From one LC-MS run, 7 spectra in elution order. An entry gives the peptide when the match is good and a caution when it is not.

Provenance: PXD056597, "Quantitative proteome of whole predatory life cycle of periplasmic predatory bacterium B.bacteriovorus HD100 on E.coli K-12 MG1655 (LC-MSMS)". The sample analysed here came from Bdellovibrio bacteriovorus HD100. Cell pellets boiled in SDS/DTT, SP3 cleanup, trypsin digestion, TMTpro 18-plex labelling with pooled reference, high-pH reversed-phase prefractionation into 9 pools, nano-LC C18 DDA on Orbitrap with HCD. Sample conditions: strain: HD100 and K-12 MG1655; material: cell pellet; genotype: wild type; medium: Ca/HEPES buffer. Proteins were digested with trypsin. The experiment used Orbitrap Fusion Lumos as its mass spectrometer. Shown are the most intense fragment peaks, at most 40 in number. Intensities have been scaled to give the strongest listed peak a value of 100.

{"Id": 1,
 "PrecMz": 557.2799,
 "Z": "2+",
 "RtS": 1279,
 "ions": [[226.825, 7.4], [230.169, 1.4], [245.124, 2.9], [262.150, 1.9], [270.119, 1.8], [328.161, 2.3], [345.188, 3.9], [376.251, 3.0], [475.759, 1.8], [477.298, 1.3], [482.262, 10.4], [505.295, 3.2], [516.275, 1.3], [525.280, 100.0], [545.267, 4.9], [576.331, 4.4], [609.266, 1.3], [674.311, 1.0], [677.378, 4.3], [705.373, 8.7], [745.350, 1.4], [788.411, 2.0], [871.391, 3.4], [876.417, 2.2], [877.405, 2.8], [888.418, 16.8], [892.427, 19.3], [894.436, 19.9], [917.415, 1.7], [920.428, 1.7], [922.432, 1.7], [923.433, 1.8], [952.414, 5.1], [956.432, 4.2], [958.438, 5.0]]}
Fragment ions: 262.150 y2; 609.266 y5; 376.251 b1; 505.295 b2; 576.331 b3; 705.373 b4; 245.124 y2-NH3; 345.188 y3-CH4SO; 545.267 y5-CH4SO; 674.311 y6-CH4SO; 788.411 b5-CH4SO; 477.298 a2; 677.378 a4; 525.280 precursor-CH4SO²⁺
Possible sequences:
#1 (tmtpro)-AEAEM(ox)SR 90%
Mods: a TMTpro tag on the N-terminus and oxidation on M5; Elemental formula: C38[13C]7H77N11[15N]2O17S; Calculated mass: 1112.5457 Da; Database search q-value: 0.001; Neutral mass: 1112.545 Da

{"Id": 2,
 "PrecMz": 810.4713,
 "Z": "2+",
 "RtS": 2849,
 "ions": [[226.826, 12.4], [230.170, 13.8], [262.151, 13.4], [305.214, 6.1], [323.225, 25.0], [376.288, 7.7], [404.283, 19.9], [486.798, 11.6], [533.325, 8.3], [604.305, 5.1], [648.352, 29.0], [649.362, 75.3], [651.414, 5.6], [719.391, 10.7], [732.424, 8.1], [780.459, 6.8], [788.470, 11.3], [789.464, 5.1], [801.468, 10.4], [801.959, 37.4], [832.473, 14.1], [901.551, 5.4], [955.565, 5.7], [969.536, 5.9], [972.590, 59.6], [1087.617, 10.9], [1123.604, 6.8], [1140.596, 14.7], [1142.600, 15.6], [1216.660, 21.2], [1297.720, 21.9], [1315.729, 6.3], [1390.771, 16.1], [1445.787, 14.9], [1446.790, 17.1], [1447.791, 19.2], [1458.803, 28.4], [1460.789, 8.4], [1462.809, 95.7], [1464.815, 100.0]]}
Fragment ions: 788.470 y4; 972.590 y6; 486.798 y6²⁺; 648.352 b4; 832.473 b6; 969.536 b7; 955.565 y6-NH3; 801.468 precursor-H2O²⁺; 801.959 precursor-NH3²⁺; 305.214 whole tag
Possible sequences:
#1 (tmtpro)-NSAAIAHAEK(tmtpro) 40%
#2 something else 60%
Neutral mass: 1618.928 Da

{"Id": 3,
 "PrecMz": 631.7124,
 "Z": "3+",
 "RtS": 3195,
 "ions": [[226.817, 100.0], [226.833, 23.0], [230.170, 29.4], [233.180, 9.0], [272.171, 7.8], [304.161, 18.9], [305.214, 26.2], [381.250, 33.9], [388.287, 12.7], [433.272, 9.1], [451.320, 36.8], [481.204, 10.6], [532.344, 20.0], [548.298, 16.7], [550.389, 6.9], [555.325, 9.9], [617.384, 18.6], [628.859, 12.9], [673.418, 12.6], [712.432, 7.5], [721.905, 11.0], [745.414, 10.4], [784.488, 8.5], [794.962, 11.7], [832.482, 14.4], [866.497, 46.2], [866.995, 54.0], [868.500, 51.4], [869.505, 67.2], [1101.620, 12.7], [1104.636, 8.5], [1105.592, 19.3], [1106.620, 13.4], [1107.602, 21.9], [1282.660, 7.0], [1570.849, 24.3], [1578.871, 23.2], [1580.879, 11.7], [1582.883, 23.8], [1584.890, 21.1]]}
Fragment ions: 451.320 y1; 550.389 y2; 784.488 y4; 673.418 y6²⁺; 433.272 b1; 548.298 b2; 555.325 b4²⁺; 628.859 b5²⁺; 721.905 b7²⁺; 305.214 whole tag
Possible sequences:
#1 (tmtpro)-QDK(tmtpro)EFSVK(tmtpro) 90%
Mods: a TMTpro tag on the N-terminus, a TMTpro tag on K3 and a TMTpro tag on K8; Elemental formula: C67[13C]21H144N14[15N]6O24; Calculated mass: 1892.1189 Da; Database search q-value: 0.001; Neutral mass: 1892.115 Da

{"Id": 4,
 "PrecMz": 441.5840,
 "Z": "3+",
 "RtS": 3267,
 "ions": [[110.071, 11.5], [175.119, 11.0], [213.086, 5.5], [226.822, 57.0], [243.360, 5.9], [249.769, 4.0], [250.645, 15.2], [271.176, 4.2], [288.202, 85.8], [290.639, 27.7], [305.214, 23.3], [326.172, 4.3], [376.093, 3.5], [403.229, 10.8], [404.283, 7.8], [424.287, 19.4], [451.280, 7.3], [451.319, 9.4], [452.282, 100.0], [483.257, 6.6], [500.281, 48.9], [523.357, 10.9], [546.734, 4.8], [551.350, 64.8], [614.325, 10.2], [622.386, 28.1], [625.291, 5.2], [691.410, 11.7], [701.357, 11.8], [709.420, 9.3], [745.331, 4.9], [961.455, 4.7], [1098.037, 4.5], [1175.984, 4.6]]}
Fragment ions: 175.119 y1; 288.202 y2; 403.229 y3; 500.281 y4; 250.645 y4²⁺; 614.325 y5; 701.357 y6; 452.282 b1; 551.350 b2; 622.386 b3; 709.420 b4; 271.176 y2-NH3; 483.257 y4-NH3; 691.410 b4-H2O; 424.287 a1; 523.357 a2; 213.086 internal-PD; 326.172 internal-PDI; 305.214 whole tag
Possible sequences:
#1 (tmtpro)-FVASNPDIR 99%
Mods: a TMTpro tag on the N-terminus; Elemental formula: C53[13C]7H96N14[15N]2O17; Calculated mass: 1321.7315 Da; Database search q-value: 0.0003; Neutral mass: 1321.730 Da

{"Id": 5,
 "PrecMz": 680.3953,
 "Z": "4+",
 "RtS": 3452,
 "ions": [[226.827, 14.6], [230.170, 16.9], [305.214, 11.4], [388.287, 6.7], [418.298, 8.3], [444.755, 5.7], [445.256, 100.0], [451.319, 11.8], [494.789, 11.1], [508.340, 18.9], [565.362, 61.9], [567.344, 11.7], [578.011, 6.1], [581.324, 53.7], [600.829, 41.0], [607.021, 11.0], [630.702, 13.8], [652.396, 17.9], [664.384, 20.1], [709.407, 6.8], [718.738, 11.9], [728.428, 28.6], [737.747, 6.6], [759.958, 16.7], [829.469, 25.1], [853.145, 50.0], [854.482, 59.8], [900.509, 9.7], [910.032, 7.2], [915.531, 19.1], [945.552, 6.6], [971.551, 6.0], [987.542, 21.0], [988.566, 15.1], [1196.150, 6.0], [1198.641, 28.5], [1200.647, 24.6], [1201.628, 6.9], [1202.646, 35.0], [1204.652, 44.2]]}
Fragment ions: 451.319 y1; 508.340 y2; 565.362 y3; 728.428 y4; 829.469 y5; 900.509 y6; 987.542 y7; 759.958 y9²⁺; 915.531 y12²⁺; 418.298 b1; 445.256 b5²⁺; 988.566 b6; 494.789 b6²⁺; 1200.647 b8; 600.829 b8²⁺; 578.011 b10³⁺; 910.032 b11²⁺; 607.021 b11³⁺; 945.552 b12²⁺; 630.702 b12³⁺; 664.384 b13³⁺; 718.738 b14³⁺; 737.747 b15³⁺; 971.551 b6-NH3; 305.214 whole tag
Possible sequences:
#1 (tmtpro)-LAREDVPDK(tmtpro)VSATYGGK(tmtpro) 99%
Mods: a TMTpro tag on the N-terminus, a TMTpro tag on K9 and a TMTpro tag on K17; Elemental formula: C102[13C]21H203N25[15N]6O36; Calculated mass: 2717.5534 Da; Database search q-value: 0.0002; Neutral mass: 2717.552 Da

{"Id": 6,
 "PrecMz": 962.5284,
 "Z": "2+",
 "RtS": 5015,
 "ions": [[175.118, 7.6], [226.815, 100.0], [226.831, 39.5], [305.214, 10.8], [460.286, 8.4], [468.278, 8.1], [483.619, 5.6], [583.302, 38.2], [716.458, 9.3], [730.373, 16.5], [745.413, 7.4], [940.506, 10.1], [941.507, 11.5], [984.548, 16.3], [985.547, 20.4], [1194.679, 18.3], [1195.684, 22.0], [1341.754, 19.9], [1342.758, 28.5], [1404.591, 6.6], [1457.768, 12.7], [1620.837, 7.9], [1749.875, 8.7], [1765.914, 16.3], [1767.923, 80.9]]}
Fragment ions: 175.118 y1; 460.286 y4; 984.548 y9; 1194.679 y11; 1341.754 y12; 468.278 b1; 583.302 b2; 730.373 b3; 940.506 b5; 305.214 whole tag; 941.507 b5+i; 1195.684 y11+i; 1342.758 y12+i
Possible sequences:
#1 (tmtpro)-YDFPIPAVQEATLR 90%
Mods: a TMTpro tag on the N-terminus; Elemental formula: C83[13C]7H139N19[15N]2O25; Calculated mass: 1923.0427 Da; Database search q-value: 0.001; Neutral mass: 1923.042 Da

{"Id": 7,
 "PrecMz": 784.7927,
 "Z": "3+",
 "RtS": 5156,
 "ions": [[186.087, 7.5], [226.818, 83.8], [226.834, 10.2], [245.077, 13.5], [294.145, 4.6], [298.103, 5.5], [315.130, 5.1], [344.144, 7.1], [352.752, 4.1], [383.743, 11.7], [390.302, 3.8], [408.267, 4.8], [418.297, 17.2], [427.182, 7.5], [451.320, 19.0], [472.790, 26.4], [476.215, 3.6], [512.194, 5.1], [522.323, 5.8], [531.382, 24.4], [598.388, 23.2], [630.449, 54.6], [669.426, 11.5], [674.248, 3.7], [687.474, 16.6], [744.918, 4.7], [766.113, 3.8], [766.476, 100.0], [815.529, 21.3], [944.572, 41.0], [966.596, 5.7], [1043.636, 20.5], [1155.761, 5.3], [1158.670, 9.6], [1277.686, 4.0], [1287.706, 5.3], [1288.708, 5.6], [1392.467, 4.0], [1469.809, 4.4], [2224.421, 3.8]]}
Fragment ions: 451.320 y1; 598.388 y2; 669.426 y3; 766.476 y4; 383.743 y4²⁺; 966.596 y6; 418.297 b1; 531.382 b2; 630.449 b3; 687.474 b4; 815.529 b5; 944.572 b6; 1043.636 b7; 1158.670 b8; 1287.706 b9; 1469.809 b11-H2O; 390.302 a1; 186.087 internal-GQ; 245.077 internal-DE; 315.130 internal-GQE; 344.144 internal-EVD; 1288.708 b9+i
Possible sequences:
#1 (tmtpro)-ILVGQEVDEVTVPAFK(tmtpro) 99%
Mods: a TMTpro tag on the N-terminus and a TMTpro tag on K16; Elemental formula: C96[13C]14H180N20[15N]4O31; Calculated mass: 2351.3597 Da; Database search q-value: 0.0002; Neutral mass: 2351.356 Da